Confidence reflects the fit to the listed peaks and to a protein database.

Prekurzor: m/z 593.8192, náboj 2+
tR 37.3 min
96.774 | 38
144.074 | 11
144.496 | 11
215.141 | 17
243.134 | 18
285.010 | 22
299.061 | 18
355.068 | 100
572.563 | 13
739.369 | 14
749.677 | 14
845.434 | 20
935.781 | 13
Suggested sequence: ELVPETENKK (toss-up)
Peaks accounted for: a2 = 215.141, b2 = 243.134, y7 = 845.434

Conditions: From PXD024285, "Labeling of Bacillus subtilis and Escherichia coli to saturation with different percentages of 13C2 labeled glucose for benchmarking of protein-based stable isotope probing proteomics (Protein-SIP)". Species in the dataset: Escherichia coli and Bacillus subtilis subsp. subtilis 6051-HGW. Cell pellets lysed in SDS/DTT buffer at 95 °C, FASP tryptic digestion; 400-800 ng peptides on C18 precolumn and 50 cm PepMap C18 column, 140 min gradient, Q Exactive Plus, MS1 resolution 70,000, data-dependent MS/MS. Digested with trypsin. The instrument in this experiment was Q Exactive Plus; ions were fragmented by HCD.